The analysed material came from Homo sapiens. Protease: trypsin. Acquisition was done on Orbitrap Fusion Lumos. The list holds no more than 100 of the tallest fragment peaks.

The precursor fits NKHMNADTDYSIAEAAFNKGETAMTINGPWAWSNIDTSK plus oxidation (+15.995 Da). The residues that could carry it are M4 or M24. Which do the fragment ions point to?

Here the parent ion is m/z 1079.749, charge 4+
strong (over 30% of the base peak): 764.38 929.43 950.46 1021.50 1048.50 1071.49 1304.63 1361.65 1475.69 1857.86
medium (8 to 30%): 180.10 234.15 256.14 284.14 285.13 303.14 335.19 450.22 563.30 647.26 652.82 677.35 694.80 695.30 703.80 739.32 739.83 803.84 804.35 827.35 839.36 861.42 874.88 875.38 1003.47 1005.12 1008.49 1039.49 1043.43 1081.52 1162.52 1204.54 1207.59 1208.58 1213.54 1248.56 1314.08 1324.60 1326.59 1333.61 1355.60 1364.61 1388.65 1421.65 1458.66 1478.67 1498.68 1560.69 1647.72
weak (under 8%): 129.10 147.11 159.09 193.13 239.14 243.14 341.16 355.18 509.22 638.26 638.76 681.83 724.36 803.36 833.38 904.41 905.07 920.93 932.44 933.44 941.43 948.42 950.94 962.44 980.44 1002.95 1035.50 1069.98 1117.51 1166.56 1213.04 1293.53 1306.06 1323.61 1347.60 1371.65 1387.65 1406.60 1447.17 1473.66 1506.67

Answer: M4 (NKHM(+15.99)NADTDYSIAEAAFNKGETAMTINGPWAWSNIDTSK). The observation of b13^2 at 739.32, b15^2 at 839.36 and b23^2 at 1248.56 is consistent with M4 and inconsistent with M24.

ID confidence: high
Peak assignments: 129.10 is y1-H2O | 147.11 is y1 | 159.09 is immonium W | 234.15 is y2 | 243.14 is b2 | 256.14 is internal PW-CO | 284.14 is internal PW | 335.19 is y3 | 341.16 is internal GPW | 355.18 is internal PWA | 450.22 is y4 | 563.30 is y5 | 638.26 is b11-H2O^2 | 638.76 is b11-H2O^2+i | 647.26 is b11^2 | 652.82 is y11^2 | 677.35 is y6 | 694.80 is b12-H2O^2 | 695.30 is b6-NH3 | 703.80 is b12^2 | 739.32 is b13^2 | 739.83 is b13^2+i | 764.38 is y7 | 803.84 is b14^2 | 804.35 is b14^2+i | 827.35 is b7 | 839.36 is b15^2 | 874.88 is b16^2 | 875.38 is b16^2+i | 932.44 is y8-H2O | 933.44 is y8-NH3 | 948.42 is b17^2 | 950.46 is y8 | 1008.49 is y28^3 | 1021.50 is y9 | 1043.43 is b9 | 1162.52 is b21^2 | 1213.04 is b22^2 | 1213.54 is b22^2+i | 1248.56 is b23^2 | 1293.53 is b11 | 1304.63 is y11 | 1314.08 is b24^2 | 1355.60 is b25-H2O^2 | 1361.65 is y12 | 1364.61 is b25^2 | 1406.60 is b12 | 1447.17 is y27-NH3^2 | 1458.66 is y13-NH3 | 1475.69 is y13 | 1506.67 is b28^2